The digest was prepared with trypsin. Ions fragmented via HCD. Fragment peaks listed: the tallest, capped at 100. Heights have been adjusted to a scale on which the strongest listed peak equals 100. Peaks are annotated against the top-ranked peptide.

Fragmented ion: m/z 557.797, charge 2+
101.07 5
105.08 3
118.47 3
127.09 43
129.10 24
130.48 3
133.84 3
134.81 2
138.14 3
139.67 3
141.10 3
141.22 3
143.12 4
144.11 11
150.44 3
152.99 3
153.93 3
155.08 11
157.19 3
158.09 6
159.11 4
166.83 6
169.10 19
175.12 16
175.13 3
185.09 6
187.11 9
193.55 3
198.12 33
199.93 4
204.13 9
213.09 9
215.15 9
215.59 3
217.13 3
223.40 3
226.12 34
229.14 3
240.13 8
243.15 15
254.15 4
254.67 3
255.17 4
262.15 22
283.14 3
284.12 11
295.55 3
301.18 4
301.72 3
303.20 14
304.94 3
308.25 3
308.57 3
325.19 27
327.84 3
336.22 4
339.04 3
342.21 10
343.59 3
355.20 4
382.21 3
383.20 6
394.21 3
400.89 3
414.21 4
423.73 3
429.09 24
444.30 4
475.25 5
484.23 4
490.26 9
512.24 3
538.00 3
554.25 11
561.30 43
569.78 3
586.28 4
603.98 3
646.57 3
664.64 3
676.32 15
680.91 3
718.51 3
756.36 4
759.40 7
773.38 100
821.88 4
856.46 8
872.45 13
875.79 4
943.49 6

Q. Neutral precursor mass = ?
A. Mass (neutral) 1113.579 Da, computed as (m/z − 1.00728) × 2.

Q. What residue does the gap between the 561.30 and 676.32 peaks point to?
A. For a gap of 115.02, the match is aspartate (D), with residue mass 115.03.

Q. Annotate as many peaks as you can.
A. y1+ (175.12) | y2+ (262.15) | y4+ (490.26) | y5+ (561.30) | y6+ (676.32) | y7+ (773.38) | y8+ (872.45) | y9+ (943.49) | b2+ (243.15) | b3+ (342.21) | y1-NH3+ (158.09) | y7-NH3+ (756.36) | b2-NH3+ (226.12) | b3-NH3+ (325.19) | a1+ (144.11) | a2+ (215.15) | PD-CO internal (185.09) | PD internal (213.09) | PDA internal (284.12) | AVPD internal (383.20) | PDAVE internal (512.24)

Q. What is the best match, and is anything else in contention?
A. (+43.01)-KAVPDAVESR [almost certain]

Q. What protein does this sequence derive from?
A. Platelet endothelial cell adhesion molecule (PECAM1, P16284), residues 718 to 727.